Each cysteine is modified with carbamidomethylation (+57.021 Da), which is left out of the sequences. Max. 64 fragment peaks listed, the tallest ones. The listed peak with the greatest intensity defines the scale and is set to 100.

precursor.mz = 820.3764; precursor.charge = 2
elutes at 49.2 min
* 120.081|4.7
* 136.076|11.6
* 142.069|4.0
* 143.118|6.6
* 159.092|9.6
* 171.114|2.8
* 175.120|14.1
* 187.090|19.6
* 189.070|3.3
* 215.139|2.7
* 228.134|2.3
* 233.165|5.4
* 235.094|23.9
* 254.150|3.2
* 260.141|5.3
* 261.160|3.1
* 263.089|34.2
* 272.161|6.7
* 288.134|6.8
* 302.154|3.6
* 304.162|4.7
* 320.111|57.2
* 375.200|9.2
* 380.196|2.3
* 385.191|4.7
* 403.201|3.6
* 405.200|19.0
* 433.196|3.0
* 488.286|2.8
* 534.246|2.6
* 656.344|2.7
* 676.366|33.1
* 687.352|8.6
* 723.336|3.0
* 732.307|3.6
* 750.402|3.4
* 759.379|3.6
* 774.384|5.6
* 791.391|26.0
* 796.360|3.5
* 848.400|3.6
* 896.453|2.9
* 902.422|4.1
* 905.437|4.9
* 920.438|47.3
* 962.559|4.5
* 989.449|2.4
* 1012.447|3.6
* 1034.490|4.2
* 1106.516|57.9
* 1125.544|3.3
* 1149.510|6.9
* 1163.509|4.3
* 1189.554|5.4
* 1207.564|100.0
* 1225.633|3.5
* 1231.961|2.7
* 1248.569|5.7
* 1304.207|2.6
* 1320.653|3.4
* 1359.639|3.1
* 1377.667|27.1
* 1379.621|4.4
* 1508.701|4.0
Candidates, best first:
1. MMGITWEDSTIAER [99%]
Chemical formula: C69H110N18O24S2; Monoisotopic mass: 1638.7382 Da; Precursor mass error: +0.0 ppm; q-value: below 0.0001; Residues whose order the peaks leave open: S9-T10
Peak assignments:
* 120.081|4.7 "unknown"
* 136.076|11.6 "unknown"
* 142.069|4.0 "unknown"
* 143.118|6.6 "GI-CO internal"
* 159.092|9.6 "W immonium"
* 171.114|2.8 "GI internal"
* 175.120|14.1 "y1"
* 187.090|19.6 "unknown"
* 189.070|3.3 "MG internal"
* 215.139|2.7 "IT internal"
* 228.134|2.3 "unknown"
* 233.165|5.4 "unknown"
* 235.094|23.9 "a2"
* 254.150|3.2 "GIT-H2O internal"
* 260.141|5.3 "TW-CO internal"
* 261.160|3.1 "unknown"
* 263.089|34.2 "b2"
* 272.161|6.7 "GIT internal"
* 288.134|6.8 "TW internal"
* 302.154|3.6 "MGI internal"
* 304.162|4.7 "y2"
* 320.111|57.2 "b3"
* 375.200|9.2 "y3"
* 380.196|2.3 "unknown"
* 385.191|4.7 "unknown"
* 403.201|3.6 "MGIT internal"
* 405.200|19.0 "a4"
* 433.196|3.0 "b4"
* 488.286|2.8 "y4"
* 534.246|2.6 "b5"
* 656.344|2.7 "unknown"
* 676.366|33.1 "y6"
* 687.352|8.6 "unknown"
* 723.336|3.0 "unknown"
* 732.307|3.6 "unknown"
* 750.402|3.4 "unknown"
* 759.379|3.6 "unknown"
* 774.384|5.6 "unknown"
* 791.391|26.0 "y7"
* 796.360|3.5 "unknown"
* 848.400|3.6 "unknown"
* 896.453|2.9 "unknown"
* 902.422|4.1 "y8-H2O"
* 905.437|4.9 "unknown"
* 920.438|47.3 "y8"
* 962.559|4.5 "unknown"
* 989.449|2.4 "unknown"
* 1012.447|3.6 "unknown"
* 1034.490|4.2 "unknown"
* 1106.516|57.9 "y9"
* 1125.544|3.3 "unknown"
* 1149.510|6.9 "unknown"
* 1163.509|4.3 "unknown"
* 1189.554|5.4 "y10-H2O"
* 1207.564|100.0 "y10"
* 1225.633|3.5 "unknown"
* 1231.961|2.7 "unknown"
* 1248.569|5.7 "unknown"
* 1304.207|2.6 "unknown"
* 1320.653|3.4 "y11"
* 1359.639|3.1 "unknown"
* 1377.667|27.1 "y12"
* 1379.621|4.4 "unknown"
* 1508.701|4.0 "y13"

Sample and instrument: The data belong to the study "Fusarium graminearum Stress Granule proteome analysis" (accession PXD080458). Biological source: Fusarium graminearum. Conditions of this sample: extract: stress granule-enriched fraction. The protease used was trypsin. Tandem mass spectra were obtained on Q Exactive.